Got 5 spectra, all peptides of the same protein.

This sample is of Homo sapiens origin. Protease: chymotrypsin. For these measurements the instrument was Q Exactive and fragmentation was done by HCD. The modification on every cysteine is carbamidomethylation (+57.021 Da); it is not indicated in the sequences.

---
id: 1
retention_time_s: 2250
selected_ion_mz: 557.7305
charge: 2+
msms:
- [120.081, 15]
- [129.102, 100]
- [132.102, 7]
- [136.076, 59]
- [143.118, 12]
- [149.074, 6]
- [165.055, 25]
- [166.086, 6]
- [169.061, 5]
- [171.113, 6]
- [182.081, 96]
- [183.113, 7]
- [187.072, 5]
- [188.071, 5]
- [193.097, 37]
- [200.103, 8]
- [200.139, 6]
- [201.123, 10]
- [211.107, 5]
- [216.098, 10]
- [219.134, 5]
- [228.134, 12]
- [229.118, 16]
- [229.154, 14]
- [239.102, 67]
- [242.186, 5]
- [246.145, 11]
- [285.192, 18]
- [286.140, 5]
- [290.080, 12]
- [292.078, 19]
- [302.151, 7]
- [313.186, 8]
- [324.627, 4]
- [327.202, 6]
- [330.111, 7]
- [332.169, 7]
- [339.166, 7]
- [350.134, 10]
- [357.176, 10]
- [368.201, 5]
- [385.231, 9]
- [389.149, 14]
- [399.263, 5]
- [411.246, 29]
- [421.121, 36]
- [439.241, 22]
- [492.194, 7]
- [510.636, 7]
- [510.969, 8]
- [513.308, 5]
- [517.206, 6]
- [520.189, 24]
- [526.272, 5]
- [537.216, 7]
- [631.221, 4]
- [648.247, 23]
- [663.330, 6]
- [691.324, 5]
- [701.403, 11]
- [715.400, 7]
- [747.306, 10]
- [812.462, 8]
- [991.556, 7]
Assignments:
ion	m/z
y1	182.081
y2	239.102
b2	292.078
b3	421.121
b4	520.189
b5	648.247
y3-H2O	350.134
b5-NH3	631.221
a4	492.194
int VEG	286.140
int VQV	327.202
int EVQ-H2O	339.166
int EVQ	357.176
int CEV	389.149
int CEVQ	517.206
Imm-Y	136.076
Top hit: MCEVQVEGY (confidence 0.99)

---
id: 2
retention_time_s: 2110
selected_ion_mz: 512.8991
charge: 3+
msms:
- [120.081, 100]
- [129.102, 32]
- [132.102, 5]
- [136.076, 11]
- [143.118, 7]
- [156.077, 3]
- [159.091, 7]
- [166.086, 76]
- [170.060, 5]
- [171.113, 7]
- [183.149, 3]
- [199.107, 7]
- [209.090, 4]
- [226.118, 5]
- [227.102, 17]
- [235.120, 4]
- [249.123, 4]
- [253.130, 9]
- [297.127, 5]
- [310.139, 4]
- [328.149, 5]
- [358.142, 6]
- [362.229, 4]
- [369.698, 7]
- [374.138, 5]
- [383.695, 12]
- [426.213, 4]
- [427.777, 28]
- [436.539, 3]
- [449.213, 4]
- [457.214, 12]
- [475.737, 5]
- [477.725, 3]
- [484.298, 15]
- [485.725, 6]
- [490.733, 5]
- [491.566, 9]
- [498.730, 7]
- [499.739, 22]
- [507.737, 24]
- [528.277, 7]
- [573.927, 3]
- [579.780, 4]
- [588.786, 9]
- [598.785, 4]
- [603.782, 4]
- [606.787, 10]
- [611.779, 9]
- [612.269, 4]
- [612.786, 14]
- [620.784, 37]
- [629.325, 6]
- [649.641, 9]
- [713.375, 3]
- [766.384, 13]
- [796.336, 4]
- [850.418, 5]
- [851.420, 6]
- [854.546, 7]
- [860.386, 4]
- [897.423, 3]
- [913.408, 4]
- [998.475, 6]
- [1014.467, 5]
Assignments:
ion	m/z
y1	166.086
y2	297.127
b4	528.277
b5	629.325
b6	766.384
b6 2+	383.695
b7 2+	457.214
b8	1014.467
b8 2+	507.737
b10 2+	620.784
b8-H2O 2+	498.730
b10-H2O 2+	611.779
b10-NH3 2+	612.269
precursor-CH4SO 3+	491.566
int TP-CO	171.113
int TP	199.107
int PE-H2O	209.090
int PE	227.102
int TPE-H2O	310.139
int TPE	328.149
int PEM	358.142
Imm-F	120.081
Top hit: ERLETHM[Oxidation]TPEMF (confidence 0.98)

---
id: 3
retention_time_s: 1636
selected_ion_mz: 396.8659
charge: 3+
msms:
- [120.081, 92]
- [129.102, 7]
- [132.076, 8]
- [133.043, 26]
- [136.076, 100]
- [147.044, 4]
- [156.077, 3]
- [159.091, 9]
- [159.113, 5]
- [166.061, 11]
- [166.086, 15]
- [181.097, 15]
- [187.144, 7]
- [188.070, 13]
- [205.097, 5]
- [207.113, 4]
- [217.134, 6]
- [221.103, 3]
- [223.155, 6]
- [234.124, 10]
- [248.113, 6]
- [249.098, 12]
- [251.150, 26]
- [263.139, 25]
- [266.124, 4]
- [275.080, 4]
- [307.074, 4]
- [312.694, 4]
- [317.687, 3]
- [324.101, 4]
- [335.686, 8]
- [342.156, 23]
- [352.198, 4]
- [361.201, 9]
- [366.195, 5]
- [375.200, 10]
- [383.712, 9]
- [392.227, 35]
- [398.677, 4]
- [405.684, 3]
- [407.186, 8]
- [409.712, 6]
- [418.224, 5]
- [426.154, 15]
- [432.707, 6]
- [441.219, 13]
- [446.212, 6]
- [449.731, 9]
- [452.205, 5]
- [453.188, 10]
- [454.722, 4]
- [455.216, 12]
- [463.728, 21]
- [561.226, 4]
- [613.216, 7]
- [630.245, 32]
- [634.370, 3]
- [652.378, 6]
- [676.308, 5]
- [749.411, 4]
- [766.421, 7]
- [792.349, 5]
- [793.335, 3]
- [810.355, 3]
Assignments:
ion	m/z
y1	166.086
y2	263.139
b2	251.150
b6	652.378
b7	766.421
b7 2+	383.712
b8 2+	463.728
b6-H2O	634.370
b6-H2O 2+	317.687
b7-NH3 2+	375.200
b8-H2O 2+	454.722
b8-NH3 2+	455.216
a2	223.155
Imm-F	120.081
Imm-C(cam)	133.043
Top hit: IHKSSVNCPF (confidence 0.99)

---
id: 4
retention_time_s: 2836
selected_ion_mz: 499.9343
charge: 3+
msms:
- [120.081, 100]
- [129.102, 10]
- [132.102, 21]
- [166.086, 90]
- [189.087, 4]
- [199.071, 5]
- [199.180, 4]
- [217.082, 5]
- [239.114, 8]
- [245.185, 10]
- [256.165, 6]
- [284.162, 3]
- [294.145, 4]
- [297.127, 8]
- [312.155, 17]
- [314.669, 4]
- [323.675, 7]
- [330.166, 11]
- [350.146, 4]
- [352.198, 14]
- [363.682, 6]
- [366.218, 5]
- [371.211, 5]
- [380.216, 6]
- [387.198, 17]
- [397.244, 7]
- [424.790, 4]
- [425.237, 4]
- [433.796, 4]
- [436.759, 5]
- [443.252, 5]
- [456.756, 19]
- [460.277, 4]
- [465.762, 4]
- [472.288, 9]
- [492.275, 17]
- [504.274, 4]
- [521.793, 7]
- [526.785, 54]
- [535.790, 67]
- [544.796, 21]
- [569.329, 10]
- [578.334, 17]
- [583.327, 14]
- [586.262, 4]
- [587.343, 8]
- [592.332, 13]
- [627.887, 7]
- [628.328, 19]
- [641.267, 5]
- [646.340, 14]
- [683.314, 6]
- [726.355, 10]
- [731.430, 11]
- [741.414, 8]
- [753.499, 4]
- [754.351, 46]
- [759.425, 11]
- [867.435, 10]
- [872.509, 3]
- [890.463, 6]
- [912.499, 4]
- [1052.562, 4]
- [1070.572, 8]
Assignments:
ion	m/z
y1	166.086
y2	297.127
b2	217.082
b3	330.166
b4	443.252
b8 2+	465.762
b10 2+	544.796
b2-H2O	199.071
b3-H2O	312.155
b4-H2O	425.237
b8-H2O	912.499
b8-H2O 2+	456.756
b9-H2O 2+	492.275
b10-H2O	1070.572
b10-H2O 2+	535.790
b11-H2O 2+	592.332
a2	189.087
int PRPHAS	646.340
Imm-F	120.081
Top hit: ESILPRPHASIMF (confidence 0.99)

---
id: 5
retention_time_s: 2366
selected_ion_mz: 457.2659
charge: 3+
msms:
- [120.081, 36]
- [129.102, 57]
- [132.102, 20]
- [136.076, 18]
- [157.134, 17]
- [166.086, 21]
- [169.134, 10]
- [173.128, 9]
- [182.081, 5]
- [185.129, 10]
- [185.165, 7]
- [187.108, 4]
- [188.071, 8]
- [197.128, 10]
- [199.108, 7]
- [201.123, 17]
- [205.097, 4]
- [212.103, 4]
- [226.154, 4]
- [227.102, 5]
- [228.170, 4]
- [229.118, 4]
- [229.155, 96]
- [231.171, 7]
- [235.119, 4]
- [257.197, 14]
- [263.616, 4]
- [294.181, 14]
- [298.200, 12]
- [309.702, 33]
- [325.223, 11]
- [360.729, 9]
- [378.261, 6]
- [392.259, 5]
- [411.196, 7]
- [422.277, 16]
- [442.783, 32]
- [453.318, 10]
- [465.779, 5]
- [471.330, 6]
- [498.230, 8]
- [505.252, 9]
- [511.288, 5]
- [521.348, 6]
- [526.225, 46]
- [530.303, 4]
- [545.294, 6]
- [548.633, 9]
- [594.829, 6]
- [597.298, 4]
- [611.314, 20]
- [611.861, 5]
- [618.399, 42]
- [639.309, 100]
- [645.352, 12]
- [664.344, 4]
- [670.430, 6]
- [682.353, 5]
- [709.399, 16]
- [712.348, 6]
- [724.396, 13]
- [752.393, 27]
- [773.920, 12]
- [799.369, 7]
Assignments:
ion	m/z
y1	166.086
y2	294.181
y3	422.277
y4	521.348
y5	618.399
y5 2+	309.702
b4	526.225
b4 2+	263.616
b5	639.309
b6	752.393
a4	498.230
a5	611.314
a6	724.396
int PVK	325.223
int PVKK	453.318
Imm-F	120.081
Top hit: [Gln->pyro-Glu]-QERELLPVKKF (confidence 0.99)

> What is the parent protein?
ATP-dependent RNA helicase A (DHX9, Q08211).

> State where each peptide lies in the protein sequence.
MCEVQVEGY (35-43), QERELLPVKKF (383-393), ESILPRPHASIMF (476-488), ERLETHMTPEMF (783-794), IHKSSVNCPF (1022-1031).

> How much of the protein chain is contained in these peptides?
A total of 55 of 1270 residues (4%).